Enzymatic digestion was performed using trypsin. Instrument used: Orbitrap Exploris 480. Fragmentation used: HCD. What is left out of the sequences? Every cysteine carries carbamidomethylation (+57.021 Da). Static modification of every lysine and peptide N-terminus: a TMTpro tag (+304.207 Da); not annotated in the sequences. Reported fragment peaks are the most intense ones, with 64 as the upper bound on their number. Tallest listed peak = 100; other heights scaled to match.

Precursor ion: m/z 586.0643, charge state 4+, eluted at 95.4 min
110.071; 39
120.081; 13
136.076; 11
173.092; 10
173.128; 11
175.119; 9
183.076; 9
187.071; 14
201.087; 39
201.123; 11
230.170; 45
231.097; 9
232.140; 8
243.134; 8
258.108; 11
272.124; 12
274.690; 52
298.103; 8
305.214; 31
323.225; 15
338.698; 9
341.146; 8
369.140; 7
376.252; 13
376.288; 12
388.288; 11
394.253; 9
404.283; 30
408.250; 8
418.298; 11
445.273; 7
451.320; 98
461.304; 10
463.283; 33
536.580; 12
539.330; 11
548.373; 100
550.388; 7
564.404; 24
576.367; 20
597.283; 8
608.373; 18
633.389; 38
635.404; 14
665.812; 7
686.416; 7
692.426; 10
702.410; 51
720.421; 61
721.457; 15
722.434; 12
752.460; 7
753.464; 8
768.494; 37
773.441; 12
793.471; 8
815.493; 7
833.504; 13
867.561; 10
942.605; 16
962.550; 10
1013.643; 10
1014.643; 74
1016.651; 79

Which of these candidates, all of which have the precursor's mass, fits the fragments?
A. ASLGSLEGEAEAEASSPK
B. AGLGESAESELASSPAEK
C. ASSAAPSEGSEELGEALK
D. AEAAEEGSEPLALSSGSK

Answer: A

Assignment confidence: 0.99
Fragment ions:
ion	m/z
y1	451.320
y2	548.373
y2++	274.690
y3	635.404
y4	722.434
y5	793.471
b1	376.252
b2	463.283
b3	576.367
b4	633.389
b5	720.421
b6	833.504
b7	962.550
b2-H2O	445.273
b5-H2O	702.410
b6-H2O	815.493
a5	692.426
internal EA-CO	173.092
internal SL-CO	173.128
internal EA-H2O	183.076
internal EG	187.071
internal EA	201.087
internal SL	201.123
internal LE	243.134
internal GEA	258.108
internal AEA	272.124
whole tag	305.214